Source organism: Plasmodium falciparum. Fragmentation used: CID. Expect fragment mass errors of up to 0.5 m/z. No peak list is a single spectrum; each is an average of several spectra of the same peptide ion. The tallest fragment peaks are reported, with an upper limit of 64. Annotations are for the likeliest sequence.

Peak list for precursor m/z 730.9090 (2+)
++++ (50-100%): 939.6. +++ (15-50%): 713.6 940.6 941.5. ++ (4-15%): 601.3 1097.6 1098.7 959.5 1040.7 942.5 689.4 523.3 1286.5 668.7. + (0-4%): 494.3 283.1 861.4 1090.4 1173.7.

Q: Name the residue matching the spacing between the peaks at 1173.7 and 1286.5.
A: Here the gap is 112.8, a match for leucine or isoleucine (L/I) with its residue mass of 113.1.

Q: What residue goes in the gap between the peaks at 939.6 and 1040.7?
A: Between the peaks lies a gap of 101.1, matching threonine (T), for which the residue mass is 101.0.

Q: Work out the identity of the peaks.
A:
mz,ion
939.6,y8
1040.7,y9 +T
1097.6,y10 +G
959.5,b9
1173.7,b11 +TL
1286.5,b12 +L
494.3,a5
601.3,y5 or b6-H2O
940.6,y8 isotope
1098.7,y10 isotope

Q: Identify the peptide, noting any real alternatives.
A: DFTGTPQIVTLLR (confident, 99%)

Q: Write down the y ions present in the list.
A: y8, y9 and y10.